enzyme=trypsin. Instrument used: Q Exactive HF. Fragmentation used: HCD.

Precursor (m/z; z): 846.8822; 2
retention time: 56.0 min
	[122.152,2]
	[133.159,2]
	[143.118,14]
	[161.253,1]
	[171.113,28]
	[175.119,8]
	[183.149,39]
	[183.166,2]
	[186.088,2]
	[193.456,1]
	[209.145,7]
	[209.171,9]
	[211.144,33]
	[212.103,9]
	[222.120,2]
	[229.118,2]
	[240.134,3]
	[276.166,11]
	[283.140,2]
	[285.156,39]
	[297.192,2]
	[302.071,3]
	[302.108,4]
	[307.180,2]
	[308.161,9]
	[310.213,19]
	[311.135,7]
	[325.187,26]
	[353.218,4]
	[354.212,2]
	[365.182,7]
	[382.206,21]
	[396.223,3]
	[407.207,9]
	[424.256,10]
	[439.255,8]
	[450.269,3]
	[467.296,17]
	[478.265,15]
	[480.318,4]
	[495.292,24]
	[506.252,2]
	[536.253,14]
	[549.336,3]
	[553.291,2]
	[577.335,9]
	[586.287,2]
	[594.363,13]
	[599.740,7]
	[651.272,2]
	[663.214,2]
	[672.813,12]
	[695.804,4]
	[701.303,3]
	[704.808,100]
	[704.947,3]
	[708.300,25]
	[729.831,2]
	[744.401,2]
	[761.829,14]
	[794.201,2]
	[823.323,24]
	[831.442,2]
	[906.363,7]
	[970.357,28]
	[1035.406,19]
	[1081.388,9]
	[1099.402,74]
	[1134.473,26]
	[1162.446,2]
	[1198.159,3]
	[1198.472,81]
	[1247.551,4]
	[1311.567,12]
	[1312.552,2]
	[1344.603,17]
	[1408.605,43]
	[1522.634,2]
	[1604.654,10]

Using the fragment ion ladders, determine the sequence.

A neutral mass of 1691.750 Da follows from the precursor at m/z 846.8822 with charge 2+.

Reading from the C-terminal end, the y series starts at water plus a proton (19.018):
y1 175.119: +156.101 = R
y2 276.166: +101.047 = T
y3 407.207: +131.041 = M
y4 536.253: +129.046 = E
y5 651.272: +115.019 = D
y6 708.300: +57.028 = G
y7 823.323: +115.023 = D
y8 970.357: +147.034 = M(+15.99)
y9 1099.402: +129.045 = E
y10 1198.472: +99.070 = V
y11 1311.567: +113.095 = L/I
y12 1408.605: +97.038 = P
From the end of the y ladder to the whole peptide (MH+): 284.15 = a gap (could be Q + R, in either order)

We read the b series from the N-terminus, starting from a proton (1.007):
b2 171.113: +170.106 = a gap (could be A + V, or G + L/I, in either order)
b3 285.156: +114.043 = N
b4 382.206: +97.050 = P
b5 495.292: +113.086 = L/I
b6 594.363: +99.071 = V

Together the steps give (170.106 Da)NPLVEM(ox)DGDEMTR, with each open stretch written as its mass. Leu and Ile weigh the same, so both are written L.

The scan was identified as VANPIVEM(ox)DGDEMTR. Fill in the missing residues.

The gap of 170.106 is VA, calculated 170.106.
Whole peptide: calculated 1691.749 Da, measured 1691.750.

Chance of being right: 0.99
Fragment ions:
143.12,a2
171.11,b2
175.12,y1
183.15,internal PI-CO
186.09,internal AN
211.14,internal PI
212.10,internal NP
229.12,internal VE
276.17,y2
283.14,internal ANP
285.16,b3
310.21,internal PIV
325.19,internal NPI
354.21,a4
365.18,b4-NH3
382.21,b4
396.22,internal ANPI
407.21,y3
424.26,internal NPIV
439.26,internal PIVE
467.30,a5
478.27,b5-NH3
495.29,b5
536.25,y4
577.34,b6-NH3
586.29,internal PIVEM(ox)
594.36,b6
599.74,y10^2+
651.27,y5
672.81,y12-CH4SO^2+
695.80,y12-H2O^2+
704.81,y12^2+
708.30,y6
729.83,y13-CH4SO^2+
761.83,y13^2+
823.32,y7
906.36,y8-CH4SO
970.36,y8
1035.41,y9-CH4SO
1081.39,y9-H2O
1099.40,y9
1134.47,y10-CH4SO
1198.47,y10
1247.55,y11-CH4SO
1311.57,y11
1344.60,y12-CH4SO
1408.61,y12